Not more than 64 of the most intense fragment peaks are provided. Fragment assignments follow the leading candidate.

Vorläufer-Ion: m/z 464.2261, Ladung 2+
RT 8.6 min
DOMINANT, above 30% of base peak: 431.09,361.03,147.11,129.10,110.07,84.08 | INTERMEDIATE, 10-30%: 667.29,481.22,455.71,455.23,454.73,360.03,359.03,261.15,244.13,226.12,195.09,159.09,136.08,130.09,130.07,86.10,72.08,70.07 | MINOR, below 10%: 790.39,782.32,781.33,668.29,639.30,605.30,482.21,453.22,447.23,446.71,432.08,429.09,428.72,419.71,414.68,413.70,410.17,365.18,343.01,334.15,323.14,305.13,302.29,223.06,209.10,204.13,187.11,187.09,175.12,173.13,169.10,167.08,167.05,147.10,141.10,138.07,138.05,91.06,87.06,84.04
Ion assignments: 147.11: y1 +K, 261.15: y2 +N, 447.23: y3 +W, 605.30: y5 +SA, 790.39: y7 +GQ, 195.09: b2 +HG, 323.14: b3 +Q, 410.17: b4 +S, 481.22: b5 +A, 667.29: b6 +W, 334.15: b6++, 781.33: b7 +N, 129.10: y1-H2O, 130.09: y1-NH3, 244.13: y2-NH3, 305.13: b3-H2O, 453.22: a5, 639.30: a6, 455.23: p-H2O++, 455.71: p-NH3++, 84.04: Q-NH3 immonium, 84.08: K-NH3 immonium, 87.06: N immonium, 110.07: H immonium, 159.09: W immonium
Ranking:
1. HGQSAWNK - near certain
PTMs: none | Mass error: +1.9 ppm | Cleavages seen: 7 of 7 | Measured neutral mass: 926.438 Da

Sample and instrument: The enzyme used for digestion was trypsin.